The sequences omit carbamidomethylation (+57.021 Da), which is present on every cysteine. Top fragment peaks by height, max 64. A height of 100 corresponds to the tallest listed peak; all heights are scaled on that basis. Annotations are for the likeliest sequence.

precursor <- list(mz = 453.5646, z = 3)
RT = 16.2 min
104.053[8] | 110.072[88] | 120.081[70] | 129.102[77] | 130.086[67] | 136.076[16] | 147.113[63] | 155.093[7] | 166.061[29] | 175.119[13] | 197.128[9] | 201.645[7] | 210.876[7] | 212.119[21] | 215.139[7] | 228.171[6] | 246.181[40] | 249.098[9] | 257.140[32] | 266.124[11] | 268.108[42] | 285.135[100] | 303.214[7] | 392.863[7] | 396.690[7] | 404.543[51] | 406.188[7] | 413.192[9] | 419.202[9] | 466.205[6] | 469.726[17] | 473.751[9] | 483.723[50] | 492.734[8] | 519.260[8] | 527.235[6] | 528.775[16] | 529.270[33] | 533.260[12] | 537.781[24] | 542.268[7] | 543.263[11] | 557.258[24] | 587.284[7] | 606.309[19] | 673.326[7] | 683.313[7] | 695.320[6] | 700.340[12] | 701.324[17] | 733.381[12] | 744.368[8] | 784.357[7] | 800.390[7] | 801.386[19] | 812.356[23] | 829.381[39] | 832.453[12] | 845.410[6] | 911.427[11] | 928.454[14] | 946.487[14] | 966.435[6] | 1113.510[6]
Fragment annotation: 110.072 immonium H, 120.081 immonium F, 129.102 y1-H2O+, 130.086 y1-NH3+, 147.113 y1+, 228.171 y2-H2O+, 246.181 y2+, 257.140 a2+, 266.124 internal-HQ, 285.135 b2+, 404.543 y10+++, 413.192 b3+, 473.751 y8++, 492.734 b8++, 527.235 b4+, 528.775 y9-H2O++, 529.270 y9-NH3++, 537.781 y9++, 557.258 b9++, 606.309 y10++, 695.320 b6-H2O+, 733.381 y6+, 832.453 y7+, 946.487 y8+, 1113.510 b9+
Best hit: FHQNVSRDEVK
Posterior probability: 0.99
Alternative assignments: none
PTMs: none; Molecular formula: C58H91N19O19; Calculated mass: 1357.6739 Da; Mass error: -1.4 ppm; Bond coverage: 8 of 10

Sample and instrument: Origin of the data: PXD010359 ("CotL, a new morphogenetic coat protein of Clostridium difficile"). The sample derives from Clostridioides difficile 630. Conditions of this sample: strain: 630; material: spores; extract: total spore proteins, urea 8 M. Proteins were digested with trypsin. Note that the data were acquired on Q Exactive HF with HCD fragmentation.